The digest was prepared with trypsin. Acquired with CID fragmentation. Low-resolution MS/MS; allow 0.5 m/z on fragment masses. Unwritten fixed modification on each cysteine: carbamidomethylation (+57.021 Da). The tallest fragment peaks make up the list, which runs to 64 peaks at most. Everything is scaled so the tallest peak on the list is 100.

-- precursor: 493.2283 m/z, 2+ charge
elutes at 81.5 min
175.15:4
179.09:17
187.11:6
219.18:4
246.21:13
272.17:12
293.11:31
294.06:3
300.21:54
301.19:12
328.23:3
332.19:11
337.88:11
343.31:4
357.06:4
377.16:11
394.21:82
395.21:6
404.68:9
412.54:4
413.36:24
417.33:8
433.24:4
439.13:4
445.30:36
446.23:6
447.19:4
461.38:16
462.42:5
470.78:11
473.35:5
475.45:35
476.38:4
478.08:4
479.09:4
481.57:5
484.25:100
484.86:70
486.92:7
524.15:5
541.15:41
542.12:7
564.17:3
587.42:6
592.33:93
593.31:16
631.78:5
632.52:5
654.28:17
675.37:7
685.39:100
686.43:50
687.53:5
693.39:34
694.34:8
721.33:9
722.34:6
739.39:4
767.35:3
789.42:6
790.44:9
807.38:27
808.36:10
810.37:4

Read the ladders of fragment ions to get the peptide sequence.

The precursor is at m/z 493.2283, its charge is 2+, and its neutral mass is 984.442 Da.

From a start of water plus a proton (19.018), the y ions read from the C-terminal end:
y1 179.09: +160.07 = C(+57.02)
y2 293.11: +114.02 = N
y3 394.21: +101.10 = T
y4 541.15: +146.94 = perhaps F, or M(+15.99)
y5 654.28: +113.13 = L/I
y6 767.35: +113.07 = L/I
MH+ exceeds the last y ion by 218.10, corresponding to perhaps A + F, or A + M(+15.99), or M + S (order unknown)

b fragments, read from the N-terminus, starting with one proton (1.007):
b2 219.18: +218.17 = perhaps A + F, or A + M(+15.99), or M + S (order unknown)
b3 332.19: +113.01 = L/I
b4 445.30: +113.11 = L/I
b5 592.33: +147.03 = perhaps F, or M(+15.99)
b6 693.39: +101.06 = T
b7 807.38: +113.99 = N
Between the last b ion and the whole peptide (MH+ - H2O): 160.06 = C(+57.02)

Together the steps give [gap 218.17]LL[gap 147.03]TNC, with each open stretch written as its mass. Each L may be isoleucine.

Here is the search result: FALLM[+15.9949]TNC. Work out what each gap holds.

FA accounts for the 218.17 gap (calc. 218.106).
M[+15.9949] accounts for the 147.03 gap (calc. 147.035).
Whole peptide: calculated 984.441 Da, measured 984.442.

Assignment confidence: 99%
Annotated peaks:
179.09	y1
293.11	y2
394.21	y3
541.15	y4
654.28	y5
767.35	y6
219.18	b2
332.19	b3
445.30	b4
592.33	b5
693.39	b6
807.38	b7
377.16	y3-NH3
524.15	y4-NH3
675.37	b6-H2O
789.42	b7-H2O
790.44	b7-NH3
417.33	a4
484.25	p-H2O^2
395.21	y3 M+1
446.23	b4 M+1
542.12	y4 M+1
593.31	b5 M+1
694.34	b6 M+1
808.36	b7 M+1